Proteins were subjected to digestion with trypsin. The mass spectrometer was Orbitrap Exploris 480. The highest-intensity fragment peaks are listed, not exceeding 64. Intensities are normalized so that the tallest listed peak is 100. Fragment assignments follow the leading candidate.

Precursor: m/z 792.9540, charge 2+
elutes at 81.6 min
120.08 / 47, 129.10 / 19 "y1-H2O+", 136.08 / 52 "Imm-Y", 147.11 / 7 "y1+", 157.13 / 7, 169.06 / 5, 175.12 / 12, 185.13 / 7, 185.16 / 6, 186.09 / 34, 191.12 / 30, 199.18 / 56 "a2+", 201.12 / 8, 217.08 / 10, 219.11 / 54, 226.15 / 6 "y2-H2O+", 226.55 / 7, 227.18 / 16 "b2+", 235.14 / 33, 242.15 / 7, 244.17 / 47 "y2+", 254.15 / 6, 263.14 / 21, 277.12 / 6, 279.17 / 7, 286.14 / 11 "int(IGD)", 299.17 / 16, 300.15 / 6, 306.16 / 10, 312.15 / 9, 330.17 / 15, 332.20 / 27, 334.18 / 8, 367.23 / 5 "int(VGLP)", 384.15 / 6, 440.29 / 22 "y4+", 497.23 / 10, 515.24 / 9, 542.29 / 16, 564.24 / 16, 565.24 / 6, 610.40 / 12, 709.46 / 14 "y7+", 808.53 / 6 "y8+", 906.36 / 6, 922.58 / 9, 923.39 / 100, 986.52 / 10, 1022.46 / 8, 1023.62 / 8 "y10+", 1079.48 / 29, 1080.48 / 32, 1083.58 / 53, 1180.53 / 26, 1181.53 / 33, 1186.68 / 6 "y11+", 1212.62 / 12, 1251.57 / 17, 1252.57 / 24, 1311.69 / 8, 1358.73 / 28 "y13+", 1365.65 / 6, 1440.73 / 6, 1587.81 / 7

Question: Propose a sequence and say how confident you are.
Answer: IIGDYTNVVGLPVPK
Chance of being right: 0.99
Likely co-fragmented peptide: AFLATGVPFDEEMR (2+), giving y1+ 175.12, b2+ 219.11, y2+ 306.16, b3+ 332.20, y4+ 564.24, y7+ 923.39, y8+ 1022.46, y9+ 1079.48, y10+ 1180.53, y11+ 1251.57